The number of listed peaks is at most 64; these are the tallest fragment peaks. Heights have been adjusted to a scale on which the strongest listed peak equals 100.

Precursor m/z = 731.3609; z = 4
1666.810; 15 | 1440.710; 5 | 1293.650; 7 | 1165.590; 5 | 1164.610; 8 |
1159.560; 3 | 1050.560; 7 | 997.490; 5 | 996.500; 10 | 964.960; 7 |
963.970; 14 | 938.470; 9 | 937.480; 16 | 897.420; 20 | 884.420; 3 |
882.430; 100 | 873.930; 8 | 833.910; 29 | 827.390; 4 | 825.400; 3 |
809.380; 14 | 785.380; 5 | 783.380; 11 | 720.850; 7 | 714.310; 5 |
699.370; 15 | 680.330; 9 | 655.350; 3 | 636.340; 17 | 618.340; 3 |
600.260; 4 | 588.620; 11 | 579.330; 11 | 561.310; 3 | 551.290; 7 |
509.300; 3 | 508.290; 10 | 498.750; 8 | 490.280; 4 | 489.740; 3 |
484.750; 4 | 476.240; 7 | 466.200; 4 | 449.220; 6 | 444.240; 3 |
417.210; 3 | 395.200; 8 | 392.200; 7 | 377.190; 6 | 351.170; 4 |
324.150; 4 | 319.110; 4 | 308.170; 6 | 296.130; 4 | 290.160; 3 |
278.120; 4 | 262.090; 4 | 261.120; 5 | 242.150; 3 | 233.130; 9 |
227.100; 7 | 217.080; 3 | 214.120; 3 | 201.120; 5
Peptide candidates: {"GHTVLAGM(ox)NVYPPEFENIKEEYNVR": 0.99}
Modifications: oxidation on M8
Molecular formula: C130H196N34O41S
Monoisotopic mass: 2921.4018 Da
Error: +4.3 ppm
Intensity explained: 76%
Protein's organism: Rattus norvegicus
Annotated peaks: 882.430 (y14(2+)) | 833.910 (y13(2+)) | 897.420 (b9) | 636.340 (b7) | 937.480 (y7) | 1666.810 (y13) | 809.380 (y6) | 963.970 (y15(2+)) | 588.620 (y14(3+)) | 579.330 (b6) | 783.380 (b8) | 508.290 (b5) | 996.500 (b10) | 680.330 (y5) | 498.750 (b10(2+)) | 1164.610 (y9) | 395.200 (b4) | 873.930 (y14-NH3(2+)) | 392.200 (b8(2+)) | 720.850 (y11(2+)) | 1293.650 (y10) | 1050.560 (y8) | 551.290 (y4) | 377.190 (b4-H2O) | 449.220 (b9(2+)) | 1440.710 (y11) | 785.380 (y12(2+)) | 714.310 (int. PPEFEN) | 296.130 (b3) | 319.110 (int. GM(ox)N) | 490.280 (b5-H2O) | 278.120 (b3-H2O) | 214.120 (int. NV) | 561.310 (b6-H2O) | 618.340 (b7-H2O) | 489.740 (b10-H2O(2+)) | 1159.560 (b11) | 825.400 (y13-NH3(2+)) | 242.150 (int. LAG)

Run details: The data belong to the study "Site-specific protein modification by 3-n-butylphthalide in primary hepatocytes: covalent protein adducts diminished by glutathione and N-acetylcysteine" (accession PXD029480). Species sampled: Rattus norvegicus. The study compares the hepatotoxicity of 3-n-butylphthalide and its major metabolites in primary human and rat hepatocytes, and maps covalent protein adducts formed by the reactive metabolite 3-OH-NBP. It also tests whether glutathione or N-acetylcysteine reduces these adducts. The single deposited run appears to be a control sample from rat hepatocytes. The protease used was trypsin. Mass spectrometer: Q Exactive HF-X.